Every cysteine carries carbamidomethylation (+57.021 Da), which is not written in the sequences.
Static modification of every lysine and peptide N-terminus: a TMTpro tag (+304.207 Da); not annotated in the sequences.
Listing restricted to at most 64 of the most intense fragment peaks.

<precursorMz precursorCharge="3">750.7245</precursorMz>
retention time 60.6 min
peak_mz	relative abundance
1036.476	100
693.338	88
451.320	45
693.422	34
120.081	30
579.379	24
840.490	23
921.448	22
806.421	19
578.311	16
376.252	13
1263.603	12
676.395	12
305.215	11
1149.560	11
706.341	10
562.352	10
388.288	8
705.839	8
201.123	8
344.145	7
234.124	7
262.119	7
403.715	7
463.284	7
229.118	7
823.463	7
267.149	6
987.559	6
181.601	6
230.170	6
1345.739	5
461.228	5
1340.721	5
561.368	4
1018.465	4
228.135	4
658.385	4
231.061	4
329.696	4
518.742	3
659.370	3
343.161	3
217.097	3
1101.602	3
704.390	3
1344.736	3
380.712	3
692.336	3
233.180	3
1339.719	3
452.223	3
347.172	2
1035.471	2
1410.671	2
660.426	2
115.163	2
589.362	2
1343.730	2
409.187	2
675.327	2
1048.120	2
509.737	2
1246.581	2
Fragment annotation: y1+ = 451.320; y2+ = 579.379; y3+ = 693.422; y4+ = 840.490; y5+ = 987.559; y6+ = 1101.602; b1+ = 376.252; b2+ = 463.284; b3+ = 578.311; b4+ = 693.338; b5+ = 806.421; b6+ = 921.448; b7+ = 1036.476; b8+ = 1149.560; b9+ = 1263.603; b10+ = 1410.671; y2-H2O+ = 561.368; y2-NH3+ = 562.352; y3-NH3+ = 676.395; y4-NH3+ = 823.463; b4-H2O+ = 675.327; b7-H2O+ = 1018.465; b9-NH3+ = 1246.581; int(DL-CO) = 201.123; int(LN) = 228.135; int(DL) = 229.118; int(DD) = 231.061; int(NF-CO) = 234.124; int(NF) = 262.119; int(DLN) = 343.161; int(DDL) = 344.145; int(NFF) = 409.187; imm F = 120.081; tag ion = 305.215
Best match: ASDDLDDLNFFNQK
Probability correct: 99%
Modified residues: only the fixed ones; Molecular formula: C87[13C]14H154N20[15N]4O33; Precursor error: +2.5 ppm; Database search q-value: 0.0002; Protein match: Eukaryotic translation initiation factor 2 subunit 2 (Eif2s2, Q99L45); Organism: Mus musculus; Neutral mass: 2249.152 Da; Order taken from the database: none

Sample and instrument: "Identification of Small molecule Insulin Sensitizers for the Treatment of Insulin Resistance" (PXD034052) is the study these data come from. The sample analysed here came from Mus musculus. The sample: multiplex: pooled TMTpro-16plex channels of mixed experimental conditions. Proteins were proteolysed with trypsin. Recorded with HCD fragmentation (instrument: Orbitrap Eclipse).